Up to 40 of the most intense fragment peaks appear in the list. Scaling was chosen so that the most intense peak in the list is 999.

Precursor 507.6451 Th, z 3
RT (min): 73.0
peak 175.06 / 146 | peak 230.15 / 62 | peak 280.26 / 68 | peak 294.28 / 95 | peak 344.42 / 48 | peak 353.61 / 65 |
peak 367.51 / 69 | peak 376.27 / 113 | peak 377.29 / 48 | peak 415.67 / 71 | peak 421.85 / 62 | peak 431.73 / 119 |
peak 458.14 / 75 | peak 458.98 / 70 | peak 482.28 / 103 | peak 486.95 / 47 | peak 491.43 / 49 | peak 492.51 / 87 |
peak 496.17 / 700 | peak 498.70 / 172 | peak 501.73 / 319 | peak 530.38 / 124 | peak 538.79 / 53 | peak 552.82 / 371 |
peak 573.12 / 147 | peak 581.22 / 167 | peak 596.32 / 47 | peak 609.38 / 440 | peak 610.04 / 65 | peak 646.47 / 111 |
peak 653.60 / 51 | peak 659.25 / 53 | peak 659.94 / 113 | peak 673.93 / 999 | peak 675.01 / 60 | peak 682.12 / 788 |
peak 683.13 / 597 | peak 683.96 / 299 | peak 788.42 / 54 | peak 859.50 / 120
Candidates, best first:
- [+229.1629]-K[+229.1629]FQEILER | 99%
Calculated mass: 1519.9128 Da
Precursor error: +0.4 ppm
Share of listed intensity explained: 46%
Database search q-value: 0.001
From protein: T-complex protein 11-like protein 1 (TCP11L1, Q9NUJ3)
Protein positions: 249-256
Taxon: Homo sapiens
Peak annotations: 175.06 -> y1; 294.28 -> b1 2+; 431.73 -> b3 2+; 496.17 -> b4 2+; 501.73 -> p-H2O 3+; 530.38 -> y4; 552.82 -> b5 2+; 609.38 -> b6 2+; 659.25 -> y5; 673.93 -> b7 2+

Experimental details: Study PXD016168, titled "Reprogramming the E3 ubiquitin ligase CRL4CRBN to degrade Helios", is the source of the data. Species sampled: Homo sapiens. Digestion was done with trypsin. The mass spectrometer used was Orbitrap Fusion Lumos, with CID as the fragmentation method. Fragment m/z values are accurate only to about 0.5.